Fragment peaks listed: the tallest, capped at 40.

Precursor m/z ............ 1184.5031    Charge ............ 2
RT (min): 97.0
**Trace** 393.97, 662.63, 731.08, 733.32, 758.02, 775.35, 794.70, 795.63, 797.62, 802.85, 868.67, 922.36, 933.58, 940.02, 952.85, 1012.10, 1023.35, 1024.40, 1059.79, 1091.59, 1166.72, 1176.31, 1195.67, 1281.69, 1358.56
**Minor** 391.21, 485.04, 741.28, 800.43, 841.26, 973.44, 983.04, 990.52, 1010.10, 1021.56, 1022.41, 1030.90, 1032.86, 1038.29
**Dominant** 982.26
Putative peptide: [+42.0106]-M[+15.9949]DTPPLSDSESESDESLVTDR, probability 90%
Modified residues: acetylation on the N-terminus and oxidation on M1 | Theoretical neutral mass: 2366.9908 Da | Precursor mass error: +0.4 ppm | Taxon: Homo sapiens | Order not shown by the fragments: M1-D2, P5-S7, D8-E12, S13-V18, T19-R21
Peaks accounted for: 391.21 [y3], 1021.56 [y9], 933.58 [y17^2], 982.26 [y18^2], 1032.86 [y19^2], 800.43 [b7], 973.44 [y18-H2O^2 or y18-NH3^2]

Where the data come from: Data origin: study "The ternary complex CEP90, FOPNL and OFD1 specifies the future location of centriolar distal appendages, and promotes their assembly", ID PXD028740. Taxonomy: Homo sapiens. Sample conditions: strain: HEK293 Flp-In T-REx; material: centrosome-nucleus complexes; extract: streptavidin pull-down (BioID). Digestion: trypsin. MS2 spectra: CID, acquired on Orbitrap Fusion. Fragment masses are of low resolution, good to about 0.5 m/z.